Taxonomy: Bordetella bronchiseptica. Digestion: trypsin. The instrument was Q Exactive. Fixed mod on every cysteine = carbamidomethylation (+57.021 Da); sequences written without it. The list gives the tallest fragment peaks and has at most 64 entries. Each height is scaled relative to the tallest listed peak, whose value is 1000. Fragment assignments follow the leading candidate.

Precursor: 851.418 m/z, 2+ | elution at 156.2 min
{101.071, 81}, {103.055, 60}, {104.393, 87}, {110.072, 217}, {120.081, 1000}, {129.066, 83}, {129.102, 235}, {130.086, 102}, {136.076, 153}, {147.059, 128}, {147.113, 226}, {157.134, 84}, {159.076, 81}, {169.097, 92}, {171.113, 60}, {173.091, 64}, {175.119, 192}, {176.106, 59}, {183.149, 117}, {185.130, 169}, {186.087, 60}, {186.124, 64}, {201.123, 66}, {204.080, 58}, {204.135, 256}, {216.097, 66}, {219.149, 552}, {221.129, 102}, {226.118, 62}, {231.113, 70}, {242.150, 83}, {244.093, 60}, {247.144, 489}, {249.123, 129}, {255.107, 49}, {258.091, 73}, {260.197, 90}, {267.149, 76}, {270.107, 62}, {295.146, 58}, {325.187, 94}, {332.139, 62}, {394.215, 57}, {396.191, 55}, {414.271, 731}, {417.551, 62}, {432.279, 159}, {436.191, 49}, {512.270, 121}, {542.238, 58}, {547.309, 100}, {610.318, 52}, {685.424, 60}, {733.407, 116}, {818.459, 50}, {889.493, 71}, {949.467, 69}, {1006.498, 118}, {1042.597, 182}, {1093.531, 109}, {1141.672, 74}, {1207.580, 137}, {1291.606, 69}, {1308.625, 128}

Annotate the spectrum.
Imm-F (120.081) | y1-H2O (129.102) | y1-NH3 (130.086) | y1 (147.113) | internal-AL-CO (157.134) | internal-TA (173.091) | internal-AL (185.130) | internal-TN (216.097) | a2 (219.149) | internal-FT-CO (221.129) | internal-FT-H2O (231.113) | b2 (247.144) | internal-FT (249.123) | y2 (260.197) | internal-FF-CO (267.149) | internal-FF (295.146) | b3 (394.215) | internal-FFT (396.191) | y4-H2O (414.271) | y4 (432.279) | y5 (547.309) | y7 (733.407) | y9 (949.467) | y10 (1006.498) | y11 (1093.531) | y12 (1207.580) | y13-NH3 (1291.606) | y13 (1308.625)

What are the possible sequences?
VFFTNSGSESVDTALK, 99%